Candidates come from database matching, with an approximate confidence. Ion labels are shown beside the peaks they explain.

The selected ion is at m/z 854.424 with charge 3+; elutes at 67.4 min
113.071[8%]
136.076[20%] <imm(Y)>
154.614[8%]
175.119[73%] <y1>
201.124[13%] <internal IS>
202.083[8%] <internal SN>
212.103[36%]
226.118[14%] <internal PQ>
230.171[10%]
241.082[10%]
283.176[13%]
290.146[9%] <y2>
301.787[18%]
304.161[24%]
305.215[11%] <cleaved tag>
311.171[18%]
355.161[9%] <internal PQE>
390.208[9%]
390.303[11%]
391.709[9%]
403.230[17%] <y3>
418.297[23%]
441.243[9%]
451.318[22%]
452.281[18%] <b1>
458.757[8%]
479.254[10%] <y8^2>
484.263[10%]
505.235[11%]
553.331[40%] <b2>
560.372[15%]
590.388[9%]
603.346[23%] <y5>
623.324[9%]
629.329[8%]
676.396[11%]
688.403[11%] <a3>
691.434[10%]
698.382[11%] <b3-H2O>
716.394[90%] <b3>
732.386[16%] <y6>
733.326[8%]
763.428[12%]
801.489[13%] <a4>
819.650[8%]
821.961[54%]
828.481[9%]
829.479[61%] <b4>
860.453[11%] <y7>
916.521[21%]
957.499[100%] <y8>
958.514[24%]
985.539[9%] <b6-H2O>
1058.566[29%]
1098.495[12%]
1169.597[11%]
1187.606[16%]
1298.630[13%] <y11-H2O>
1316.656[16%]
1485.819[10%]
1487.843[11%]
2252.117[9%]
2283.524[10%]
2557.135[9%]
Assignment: (tmtpro)-FTYISSNQEETPQETVIDR
Confidence: 90%
Other candidates: -
Chemical formula: C105[13C]7H174N26[15N]2O40
Share of listed intensity explained: 50%
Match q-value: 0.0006
Precursor neutral mass: 2560.250 Da
Stretches of unproven order: S5-T11, T15-V16

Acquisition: Sample organism: Arabidopsis thaliana. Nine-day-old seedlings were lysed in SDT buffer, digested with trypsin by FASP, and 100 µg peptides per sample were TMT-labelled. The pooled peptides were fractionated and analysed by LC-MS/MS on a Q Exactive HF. Recorded for this sample: material: seedlings; medium: MS solid medium. Proteins were cut into peptides with trypsin. Instrument: Q Exactive HF (fragmentation by HCD).